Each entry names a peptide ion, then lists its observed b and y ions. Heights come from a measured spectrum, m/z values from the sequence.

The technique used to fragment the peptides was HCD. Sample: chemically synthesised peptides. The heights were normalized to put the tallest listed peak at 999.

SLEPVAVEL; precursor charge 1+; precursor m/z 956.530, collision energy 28
m/z 201.123, int 180, annotation b_2 / m/z 261.145, int 80, annotation y_2 / m/z 330.166, int 300, annotation b_3 / m/z 427.219, int 170, annotation b_4 / m/z 431.250, int 60, annotation y_4 /
m/z 526.287, int 220, annotation b_5 / m/z 597.324, int 759, annotation b_6 / m/z 627.371, int 999, annotation y_6 / m/z 696.393, int 679, annotation b_7 / m/z 756.414, int 80, annotation y_7 /
m/z 825.435, int 230, annotation b_8

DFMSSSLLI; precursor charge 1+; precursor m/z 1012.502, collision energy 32
m/z 245.186, int 230, annotation y_2 / m/z 263.103, int 999, annotation b_2 / m/z 394.143, int 699, annotation b_3 / m/z 481.175, int 589, annotation b_4 / m/z 655.239, int 130, annotation b_6 /
m/z 768.323, int 90, annotation b_7

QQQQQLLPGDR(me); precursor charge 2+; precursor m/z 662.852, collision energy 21
m/z 189.135, int 30, annotation y_1 / m/z 257.124, int 80, annotation b_2 / m/z 361.183, int 20, annotation y_3 / m/z 385.183, int 50, annotation b_3 / m/z 458.236, int 999, annotation y_4 /
m/z 470.764, int 10, annotation y_8^2 / m/z 513.242, int 30, annotation b_4 / m/z 534.793, int 30, annotation y_9^2 / m/z 571.320, int 230, annotation y_5 / m/z 598.823, int 10, annotation y_10^2 /
m/z 641.300, int 20, annotation b_5 / m/z 684.404, int 120, annotation y_6 / m/z 754.384, int 60, annotation b_6 / m/z 812.462, int 80, annotation y_7 / m/z 867.468, int 210, annotation b_7 /
m/z 940.521, int 60, annotation y_8 / m/z 1068.580, int 70, annotation y_9

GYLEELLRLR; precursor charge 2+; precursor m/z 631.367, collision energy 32
m/z 175.119, int 999, annotation y_1 / m/z 221.092, int 799, annotation b_2 / m/z 288.203, int 310, annotation y_2 / m/z 334.176, int 450, annotation b_3 / m/z 335.740, int 360, annotation y_5^2 /
m/z 400.261, int 709, annotation y_6^2 / m/z 444.304, int 130, annotation y_3 / m/z 463.219, int 130, annotation b_4 / m/z 464.782, int 170, annotation y_7^2 / m/z 487.769, int 30, annotation b_8^2 /
m/z 521.324, int 559, annotation y_8^2 / m/z 557.388, int 180, annotation y_4 / m/z 592.261, int 120, annotation b_5 / m/z 602.856, int 240, annotation y_9^2 / m/z 670.472, int 190, annotation y_5 /
m/z 705.345, int 100, annotation b_6 / m/z 799.515, int 210, annotation y_6 / m/z 818.429, int 30, annotation b_7 / m/z 928.557, int 330, annotation y_7 / m/z 974.531, int 360, annotation b_8 /
m/z 1041.641, int 120, annotation y_8 / m/z 1087.615, int 350, annotation b_9

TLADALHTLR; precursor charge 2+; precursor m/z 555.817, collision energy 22
m/z 175.119, int 80, annotation y_1 / m/z 215.139, int 519, annotation b_2 / m/z 286.176, int 100, annotation b_3 / m/z 288.203, int 50, annotation y_2 / m/z 355.719, int 20, annotation y_6^2 /
m/z 389.251, int 130, annotation y_3 / m/z 401.203, int 100, annotation b_4 / m/z 413.233, int 100, annotation y_7^2 / m/z 448.751, int 889, annotation y_8^2 / m/z 472.240, int 90, annotation b_5 /
m/z 505.293, int 160, annotation y_9^2 / m/z 526.310, int 320, annotation y_4 / m/z 585.324, int 80, annotation b_6 / m/z 639.394, int 190, annotation y_5 / m/z 710.431, int 210, annotation y_6 /
m/z 722.383, int 90, annotation b_7 / m/z 823.431, int 40, annotation b_8 / m/z 825.458, int 320, annotation y_7 / m/z 896.495, int 999, annotation y_8 / m/z 936.515, int 40, annotation b_9

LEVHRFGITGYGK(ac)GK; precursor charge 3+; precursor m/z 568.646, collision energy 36
m/z 147.113, int 250, annotation y_1 / m/z 204.134, int 480, annotation y_2 / m/z 243.134, int 799, annotation b_2 / m/z 326.177, int 30, annotation y_6^2 / m/z 374.240, int 310, annotation y_3 /
m/z 376.701, int 50, annotation y_7^2 / m/z 420.230, int 140, annotation b_7^2 / m/z 431.261, int 709, annotation y_4 / m/z 594.325, int 280, annotation y_5 / m/z 613.338, int 330, annotation y_11^2 /
m/z 635.362, int 100, annotation b_5 / m/z 651.346, int 569, annotation y_6 / m/z 681.867, int 999, annotation y_12^2 / m/z 731.402, int 969, annotation y_13^2 / m/z 752.394, int 559, annotation y_7 /
m/z 795.923, int 420, annotation y_14^2 / m/z 839.452, int 280, annotation b_7 / m/z 922.499, int 60, annotation y_9 / m/z 952.536, int 60, annotation b_8 / m/z 1069.568, int 60, annotation y_10 /
m/z 1225.669, int 50, annotation y_11

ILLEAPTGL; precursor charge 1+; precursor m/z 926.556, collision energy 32
m/z 189.123, int 20, annotation y_2 / m/z 227.175, int 280, annotation b_2 / m/z 290.171, int 110, annotation y_3 / m/z 340.259, int 90, annotation b_3 / m/z 387.224, int 999, annotation y_4 /
m/z 458.261, int 280, annotation y_5 / m/z 469.302, int 90, annotation b_4 / m/z 540.339, int 60, annotation b_5 / m/z 587.304, int 10, annotation y_6 / m/z 637.392, int 10, annotation b_6 /
m/z 700.388, int 20, annotation y_7 / m/z 795.461, int 20, annotation b_8 / m/z 813.472, int 10, annotation y_8

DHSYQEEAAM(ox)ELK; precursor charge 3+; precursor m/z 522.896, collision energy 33
m/z 147.113, int 344, annotation y_1 / m/z 253.093, int 678, annotation b_2 / m/z 260.197, int 276, annotation y_2 / m/z 304.160, int 172, annotation y_5^2 / m/z 316.127, int 115, annotation b_5^2 /
m/z 339.678, int 103, annotation y_6^2 / m/z 340.125, int 505, annotation b_3 / m/z 380.648, int 69, annotation b_6^2 / m/z 389.239, int 184, annotation y_3 / m/z 445.170, int 34, annotation b_7^2 /
m/z 480.688, int 34, annotation b_8^2 / m/z 503.188, int 551, annotation b_4 / m/z 516.207, int 34, annotation b_9^2 / m/z 536.275, int 379, annotation y_4 / m/z 607.312, int 735, annotation y_5 /
m/z 631.247, int 655, annotation b_5 / m/z 678.349, int 999, annotation y_6 / m/z 760.290, int 586, annotation b_6 / m/z 807.392, int 310, annotation y_7 / m/z 889.332, int 195, annotation b_7 /
m/z 936.434, int 126, annotation y_8 / m/z 960.369, int 46, annotation b_8 / m/z 1031.406, int 23, annotation b_9

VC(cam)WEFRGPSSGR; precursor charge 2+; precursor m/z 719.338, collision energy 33
m/z 175.119, int 470, annotation y_1 / m/z 232.140, int 80, annotation y_2 / m/z 260.106, int 969, annotation b_2 / m/z 319.172, int 100, annotation y_3 / m/z 358.694, int 50, annotation y_7^2 /
m/z 406.204, int 30, annotation y_4 / m/z 432.228, int 999, annotation y_8^2 / m/z 446.186, int 130, annotation b_3 / m/z 496.749, int 70, annotation y_9^2 / m/z 503.257, int 190, annotation y_5 /
m/z 560.279, int 839, annotation y_6 / m/z 575.228, int 140, annotation b_4 / m/z 589.789, int 270, annotation y_10^2 / m/z 669.804, int 210, annotation y_11^2 / m/z 722.297, int 40, annotation b_5 /
m/z 863.448, int 40, annotation y_8 / m/z 878.398, int 260, annotation b_6 / m/z 935.419, int 80, annotation b_7 / m/z 1119.504, int 90, annotation b_9 / m/z 1178.570, int 50, annotation y_10 /
m/z 1206.536, int 50, annotation b_10 / m/z 1263.557, int 130, annotation b_11